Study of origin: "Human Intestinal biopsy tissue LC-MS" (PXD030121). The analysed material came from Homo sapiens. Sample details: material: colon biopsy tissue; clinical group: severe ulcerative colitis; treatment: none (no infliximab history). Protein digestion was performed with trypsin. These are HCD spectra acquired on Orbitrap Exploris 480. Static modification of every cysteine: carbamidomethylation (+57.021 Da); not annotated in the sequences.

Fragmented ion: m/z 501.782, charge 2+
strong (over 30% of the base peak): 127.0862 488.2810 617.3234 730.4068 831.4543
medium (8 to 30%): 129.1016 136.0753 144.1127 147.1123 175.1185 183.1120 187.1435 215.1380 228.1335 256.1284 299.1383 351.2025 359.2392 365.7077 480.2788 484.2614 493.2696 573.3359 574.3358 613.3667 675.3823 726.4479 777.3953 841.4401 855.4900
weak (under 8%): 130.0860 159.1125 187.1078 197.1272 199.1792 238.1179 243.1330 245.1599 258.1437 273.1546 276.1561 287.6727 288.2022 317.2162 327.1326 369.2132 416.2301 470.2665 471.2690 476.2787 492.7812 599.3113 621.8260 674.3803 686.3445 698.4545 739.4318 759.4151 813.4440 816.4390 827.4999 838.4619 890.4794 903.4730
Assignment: K(carb)TLEEAIR
Confidence: 85%
Mods: carbamylation on K1 | Chemical formula: C42H75N13O15 | Share of listed intensity explained: 52% | Bond coverage: 7 of 7 | Protein's organism: Homo sapiens | Observed mass: 1001.549 Da | Residues the ladder does not order: none
Annotated peaks:
a1	144.11
y1	175.12
TL-CO internal	187.14
TL-H2O internal	197.13
TL internal	215.14
LE internal	243.13
a2	245.16
b2-NH3	256.13
b4++	258.14
b2	273.15
y2	288.20
y3	359.24
y6++	365.71
b3-NH3	369.21
y7++	416.23
y4-H2O	470.27
y4	488.28
precursor-NH3++	493.27
y5-H2O	599.31
y5	617.32
y6	730.41
y7-H2O	813.44
y7	831.45